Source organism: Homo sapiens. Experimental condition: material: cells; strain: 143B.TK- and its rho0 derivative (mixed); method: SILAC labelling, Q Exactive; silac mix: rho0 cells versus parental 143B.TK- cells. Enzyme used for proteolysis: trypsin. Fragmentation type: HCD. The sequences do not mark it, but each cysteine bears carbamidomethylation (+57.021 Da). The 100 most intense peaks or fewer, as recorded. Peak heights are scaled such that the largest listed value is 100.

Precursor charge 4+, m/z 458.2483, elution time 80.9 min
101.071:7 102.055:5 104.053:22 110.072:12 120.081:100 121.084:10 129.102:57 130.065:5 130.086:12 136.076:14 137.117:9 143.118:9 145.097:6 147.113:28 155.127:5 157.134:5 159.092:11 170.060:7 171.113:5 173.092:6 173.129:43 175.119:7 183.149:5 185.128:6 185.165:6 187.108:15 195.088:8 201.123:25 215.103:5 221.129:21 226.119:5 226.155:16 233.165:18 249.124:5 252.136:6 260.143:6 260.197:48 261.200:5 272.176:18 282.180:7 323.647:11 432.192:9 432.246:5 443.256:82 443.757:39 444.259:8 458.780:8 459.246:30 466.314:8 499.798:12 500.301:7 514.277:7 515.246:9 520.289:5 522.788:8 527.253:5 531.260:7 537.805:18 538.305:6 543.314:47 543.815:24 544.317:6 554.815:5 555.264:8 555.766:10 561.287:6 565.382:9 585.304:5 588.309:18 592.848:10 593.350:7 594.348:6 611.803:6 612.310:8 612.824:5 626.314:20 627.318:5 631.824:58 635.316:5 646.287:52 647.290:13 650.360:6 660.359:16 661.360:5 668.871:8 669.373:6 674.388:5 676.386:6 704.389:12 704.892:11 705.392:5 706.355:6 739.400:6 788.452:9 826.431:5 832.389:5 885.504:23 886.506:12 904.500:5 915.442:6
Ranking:
- MKGDVDVSLPKVEGDLK, probability 99%
Formula: C79H136N20O27S | Error: +2.0 ppm | Protein match: Neuroblast differentiation-associated protein AHNAK (AHNAK, Q09666)
Annotation: imm(E) = 102.055; imm(M) = 104.053; y1-H2O = 129.102; y1-NH3 = 130.086; y1 = 147.113; b2 = 260.143; y2 = 260.197; y2+i = 261.200; b6²⁺ = 323.647; b4 = 432.192; y4 = 432.246; y8²⁺ = 443.256; y8²⁺+i = 443.757; y8²⁺+2i = 444.259; y9²⁺ = 499.798; y9²⁺+i = 500.301; b5 = 531.260; y10²⁺ = 543.314; y10²⁺+i = 543.815; y10²⁺+2i = 544.317; y5 = 561.287; y11²⁺ = 592.848; y11²⁺+i = 593.350; int(PKVEGD) = 626.314; int(PKVEGD)+i = 627.318; b6 = 646.287; b6+i = 647.290; y12²⁺ = 650.360; y6 = 660.359; y6+i = 661.360; y7 = 788.452; b8 = 832.389; y8 = 885.504; y8+i = 886.506